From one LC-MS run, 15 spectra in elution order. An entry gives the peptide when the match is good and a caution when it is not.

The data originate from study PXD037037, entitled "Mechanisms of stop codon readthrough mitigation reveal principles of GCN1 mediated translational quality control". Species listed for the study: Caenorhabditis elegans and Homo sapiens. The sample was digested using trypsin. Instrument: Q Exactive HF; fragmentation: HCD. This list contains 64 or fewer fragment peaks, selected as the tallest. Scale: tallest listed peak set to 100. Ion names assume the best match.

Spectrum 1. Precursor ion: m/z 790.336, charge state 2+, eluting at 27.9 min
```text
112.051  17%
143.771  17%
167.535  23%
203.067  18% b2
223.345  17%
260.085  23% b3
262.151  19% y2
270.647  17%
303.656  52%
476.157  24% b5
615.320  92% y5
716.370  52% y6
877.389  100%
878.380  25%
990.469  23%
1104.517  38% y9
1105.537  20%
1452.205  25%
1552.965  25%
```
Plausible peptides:
- SDGSEN(+0.98)LC(+57.02)TPQQSR [15%]
- SDGSENLC(+57.02)TPQQ(+0.98)SR [15%]
- SDGSENLC(+57.02)TPQ(+0.98)QSR [10%]
- anything else [60%]
These differ only in where the modification sits.

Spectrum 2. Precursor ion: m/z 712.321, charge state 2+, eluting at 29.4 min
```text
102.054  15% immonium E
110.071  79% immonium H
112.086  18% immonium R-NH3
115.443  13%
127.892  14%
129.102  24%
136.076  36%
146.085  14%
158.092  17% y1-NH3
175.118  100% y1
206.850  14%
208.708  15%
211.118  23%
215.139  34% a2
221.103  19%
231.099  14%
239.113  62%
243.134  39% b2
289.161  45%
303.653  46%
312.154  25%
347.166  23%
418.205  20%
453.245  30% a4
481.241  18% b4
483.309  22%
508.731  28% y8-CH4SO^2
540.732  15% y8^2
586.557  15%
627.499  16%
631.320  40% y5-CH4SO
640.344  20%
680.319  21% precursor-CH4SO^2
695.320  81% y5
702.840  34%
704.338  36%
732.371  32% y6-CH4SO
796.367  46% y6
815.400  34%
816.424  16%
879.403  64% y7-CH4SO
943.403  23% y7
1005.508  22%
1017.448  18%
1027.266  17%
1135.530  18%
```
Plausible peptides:
- LETHM(+15.99)TPEM(+15.99)FR [75%]
- anything else [25%]

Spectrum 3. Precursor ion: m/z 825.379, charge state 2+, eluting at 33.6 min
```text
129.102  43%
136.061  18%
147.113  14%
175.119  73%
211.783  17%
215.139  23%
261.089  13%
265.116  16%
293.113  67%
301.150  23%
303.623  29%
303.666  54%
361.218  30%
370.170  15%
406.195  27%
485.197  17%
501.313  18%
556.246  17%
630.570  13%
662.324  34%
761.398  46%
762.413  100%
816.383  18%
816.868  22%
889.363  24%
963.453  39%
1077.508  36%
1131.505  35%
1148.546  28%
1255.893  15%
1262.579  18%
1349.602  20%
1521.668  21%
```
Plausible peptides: no confident match

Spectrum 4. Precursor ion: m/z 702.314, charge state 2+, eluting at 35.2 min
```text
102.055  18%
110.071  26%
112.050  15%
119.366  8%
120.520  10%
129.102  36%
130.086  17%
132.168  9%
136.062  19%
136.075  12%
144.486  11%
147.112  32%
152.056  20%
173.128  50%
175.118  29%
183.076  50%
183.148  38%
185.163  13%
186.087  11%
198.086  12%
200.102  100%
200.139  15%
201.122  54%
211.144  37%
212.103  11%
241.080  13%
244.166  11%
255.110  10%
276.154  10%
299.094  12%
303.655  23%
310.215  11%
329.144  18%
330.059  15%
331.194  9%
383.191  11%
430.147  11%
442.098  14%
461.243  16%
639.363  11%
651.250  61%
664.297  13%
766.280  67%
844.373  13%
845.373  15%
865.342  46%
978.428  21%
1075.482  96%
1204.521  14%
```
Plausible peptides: no reliable match

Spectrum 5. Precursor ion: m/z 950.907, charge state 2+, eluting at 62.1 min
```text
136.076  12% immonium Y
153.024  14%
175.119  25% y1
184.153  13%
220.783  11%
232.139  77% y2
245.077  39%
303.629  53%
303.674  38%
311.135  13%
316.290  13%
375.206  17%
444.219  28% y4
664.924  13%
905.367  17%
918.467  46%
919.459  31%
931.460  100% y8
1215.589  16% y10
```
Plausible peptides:
- FTC(+57.02)EM(+15.99)FHPNIYPDGR at M+1 [90%]

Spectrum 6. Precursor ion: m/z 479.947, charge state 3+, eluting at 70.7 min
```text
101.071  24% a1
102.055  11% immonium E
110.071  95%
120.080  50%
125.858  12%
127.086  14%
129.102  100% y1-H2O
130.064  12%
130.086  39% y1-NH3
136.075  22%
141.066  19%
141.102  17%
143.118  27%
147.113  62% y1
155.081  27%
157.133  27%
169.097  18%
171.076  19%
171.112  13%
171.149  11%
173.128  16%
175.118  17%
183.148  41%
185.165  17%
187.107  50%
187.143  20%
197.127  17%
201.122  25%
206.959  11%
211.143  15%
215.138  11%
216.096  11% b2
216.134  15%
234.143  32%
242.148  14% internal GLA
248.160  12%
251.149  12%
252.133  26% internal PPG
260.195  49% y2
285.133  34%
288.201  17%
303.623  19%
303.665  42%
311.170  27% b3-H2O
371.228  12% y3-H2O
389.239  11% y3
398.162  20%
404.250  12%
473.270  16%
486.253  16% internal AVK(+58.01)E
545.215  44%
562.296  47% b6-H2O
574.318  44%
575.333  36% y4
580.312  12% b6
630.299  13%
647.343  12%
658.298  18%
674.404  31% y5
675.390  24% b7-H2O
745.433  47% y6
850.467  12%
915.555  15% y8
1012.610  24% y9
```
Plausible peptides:
- QSLPPGLAVK(+58.01)ELK [75%]
- anything else [25%]

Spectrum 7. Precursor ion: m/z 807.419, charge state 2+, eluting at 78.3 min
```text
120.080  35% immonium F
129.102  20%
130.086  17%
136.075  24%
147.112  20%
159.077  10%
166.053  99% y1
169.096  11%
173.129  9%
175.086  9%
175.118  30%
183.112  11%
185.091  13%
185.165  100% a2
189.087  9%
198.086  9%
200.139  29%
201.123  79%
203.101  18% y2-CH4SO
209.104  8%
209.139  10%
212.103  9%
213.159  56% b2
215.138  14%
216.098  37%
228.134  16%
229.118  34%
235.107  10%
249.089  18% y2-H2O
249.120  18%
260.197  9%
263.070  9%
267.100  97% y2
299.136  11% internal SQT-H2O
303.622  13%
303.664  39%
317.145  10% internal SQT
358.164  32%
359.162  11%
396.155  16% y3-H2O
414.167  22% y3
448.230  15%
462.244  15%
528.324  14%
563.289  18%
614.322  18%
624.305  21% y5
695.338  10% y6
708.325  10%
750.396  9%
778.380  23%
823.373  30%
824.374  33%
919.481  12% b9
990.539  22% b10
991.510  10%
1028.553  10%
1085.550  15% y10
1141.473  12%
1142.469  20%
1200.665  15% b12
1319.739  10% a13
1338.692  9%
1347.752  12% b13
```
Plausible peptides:
- LVSQTGPVHAPIFTM(+15.99) [99%]

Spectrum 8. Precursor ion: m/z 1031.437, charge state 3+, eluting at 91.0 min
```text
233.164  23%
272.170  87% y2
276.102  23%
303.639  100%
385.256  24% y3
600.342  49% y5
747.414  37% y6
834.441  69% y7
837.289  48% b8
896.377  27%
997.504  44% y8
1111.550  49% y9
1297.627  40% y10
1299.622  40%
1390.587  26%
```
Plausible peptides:
- AM(+15.99)EDTSGEPAAEDEGDTAWNYSFSQLPR at M+2 [90%]

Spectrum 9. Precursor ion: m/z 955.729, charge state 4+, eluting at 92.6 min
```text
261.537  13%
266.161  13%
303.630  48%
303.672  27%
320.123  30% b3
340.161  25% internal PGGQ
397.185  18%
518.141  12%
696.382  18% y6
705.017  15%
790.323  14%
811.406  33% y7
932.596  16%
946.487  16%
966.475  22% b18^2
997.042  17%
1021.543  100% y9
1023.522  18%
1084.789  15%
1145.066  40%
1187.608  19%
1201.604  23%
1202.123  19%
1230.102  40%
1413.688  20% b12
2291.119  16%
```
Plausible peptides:
- GDFFPPERPQQ(+0.98)LPHGLGGIGMGLGPGGQPIDANHLNK [10%]
- GDFFPPERPQ(+0.98)QLPHGLGGIGMGLGPGGQPIDANHLNK [10%]
- GDFFPPERPQQLPHGLGGIGMGLGPGGQPIDANHLNK at M+1 [10%]
- anything else [70%]

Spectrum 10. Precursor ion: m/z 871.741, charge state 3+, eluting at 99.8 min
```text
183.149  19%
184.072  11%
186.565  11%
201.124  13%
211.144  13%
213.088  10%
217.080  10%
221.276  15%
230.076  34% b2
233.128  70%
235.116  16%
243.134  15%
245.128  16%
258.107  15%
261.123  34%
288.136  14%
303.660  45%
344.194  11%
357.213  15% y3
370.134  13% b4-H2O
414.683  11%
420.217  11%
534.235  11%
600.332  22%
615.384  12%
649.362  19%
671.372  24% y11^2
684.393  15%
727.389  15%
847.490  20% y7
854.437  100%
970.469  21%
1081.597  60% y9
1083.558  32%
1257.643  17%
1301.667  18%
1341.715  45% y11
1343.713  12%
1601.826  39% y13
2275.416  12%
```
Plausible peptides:
- NDTGFQEGYPYPYPHTLYLLD(-18.01)K [40%]
- anything else [60%]

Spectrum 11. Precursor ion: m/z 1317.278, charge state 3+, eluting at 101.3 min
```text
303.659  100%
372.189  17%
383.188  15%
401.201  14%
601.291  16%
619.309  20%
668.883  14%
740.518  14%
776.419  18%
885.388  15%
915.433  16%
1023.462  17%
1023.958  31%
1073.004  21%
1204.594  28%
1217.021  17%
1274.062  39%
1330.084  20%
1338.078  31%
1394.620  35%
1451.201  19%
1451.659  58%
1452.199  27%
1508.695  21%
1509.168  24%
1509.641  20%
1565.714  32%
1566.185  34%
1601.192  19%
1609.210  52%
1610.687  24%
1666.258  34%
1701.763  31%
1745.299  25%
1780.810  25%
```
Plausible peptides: unknown

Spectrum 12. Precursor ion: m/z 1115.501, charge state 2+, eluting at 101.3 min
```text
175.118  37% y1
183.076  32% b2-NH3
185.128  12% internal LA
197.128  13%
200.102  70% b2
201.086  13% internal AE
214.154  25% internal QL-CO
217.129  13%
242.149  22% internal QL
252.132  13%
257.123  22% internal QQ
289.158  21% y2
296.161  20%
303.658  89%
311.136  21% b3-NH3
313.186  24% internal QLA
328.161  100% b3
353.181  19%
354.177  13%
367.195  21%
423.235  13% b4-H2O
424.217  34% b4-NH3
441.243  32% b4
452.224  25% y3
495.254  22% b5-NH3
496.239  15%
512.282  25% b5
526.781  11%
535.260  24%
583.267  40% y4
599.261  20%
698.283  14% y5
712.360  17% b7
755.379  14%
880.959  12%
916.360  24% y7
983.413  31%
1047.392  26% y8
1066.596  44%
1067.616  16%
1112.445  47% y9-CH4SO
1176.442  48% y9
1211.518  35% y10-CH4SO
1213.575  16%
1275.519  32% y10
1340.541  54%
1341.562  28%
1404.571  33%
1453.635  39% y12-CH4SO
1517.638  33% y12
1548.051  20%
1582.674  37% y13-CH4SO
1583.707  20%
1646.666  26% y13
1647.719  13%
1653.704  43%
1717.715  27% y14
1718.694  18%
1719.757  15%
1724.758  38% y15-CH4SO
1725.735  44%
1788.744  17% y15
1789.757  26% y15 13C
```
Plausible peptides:
- AQQLAAELEVEMM(+15.99)ADMYNR at M+1 [90%]

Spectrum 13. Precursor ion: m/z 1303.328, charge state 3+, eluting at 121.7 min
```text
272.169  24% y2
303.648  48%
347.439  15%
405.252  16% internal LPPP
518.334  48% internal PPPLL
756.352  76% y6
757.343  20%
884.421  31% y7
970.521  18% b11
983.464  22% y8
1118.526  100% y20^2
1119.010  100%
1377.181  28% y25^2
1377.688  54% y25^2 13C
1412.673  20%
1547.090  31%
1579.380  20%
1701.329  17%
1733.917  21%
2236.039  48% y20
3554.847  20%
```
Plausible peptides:
- VSVEVVTAGGAALPPPLLPPGDSEIEEGEIVQPEEEPR at M+1 [60%]
- anything else [40%]

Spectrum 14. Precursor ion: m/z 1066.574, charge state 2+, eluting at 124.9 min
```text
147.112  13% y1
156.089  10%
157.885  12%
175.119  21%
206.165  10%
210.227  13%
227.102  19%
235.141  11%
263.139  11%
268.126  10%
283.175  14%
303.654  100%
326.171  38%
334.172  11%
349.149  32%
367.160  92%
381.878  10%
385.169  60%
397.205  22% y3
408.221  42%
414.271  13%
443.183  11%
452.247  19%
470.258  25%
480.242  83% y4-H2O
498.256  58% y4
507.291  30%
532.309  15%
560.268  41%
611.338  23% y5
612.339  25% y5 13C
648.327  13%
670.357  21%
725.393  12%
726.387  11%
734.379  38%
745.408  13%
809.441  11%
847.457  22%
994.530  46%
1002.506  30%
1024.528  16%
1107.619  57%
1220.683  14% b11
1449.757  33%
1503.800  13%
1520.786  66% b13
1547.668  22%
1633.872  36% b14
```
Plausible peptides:
- FIDVGGYKLLNNWLTYSK at M+1 [30%]
- anything else [70%]

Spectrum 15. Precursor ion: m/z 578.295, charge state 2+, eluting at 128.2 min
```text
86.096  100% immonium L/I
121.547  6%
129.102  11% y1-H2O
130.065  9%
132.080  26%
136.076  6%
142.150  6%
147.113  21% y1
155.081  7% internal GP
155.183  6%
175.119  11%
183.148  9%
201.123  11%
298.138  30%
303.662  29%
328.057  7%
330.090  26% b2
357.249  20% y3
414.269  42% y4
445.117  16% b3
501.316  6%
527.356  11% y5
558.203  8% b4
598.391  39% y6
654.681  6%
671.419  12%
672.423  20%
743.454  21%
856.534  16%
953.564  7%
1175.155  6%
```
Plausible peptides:
- C(+39.99)WDIALGPLK [75%]
- anything else [25%]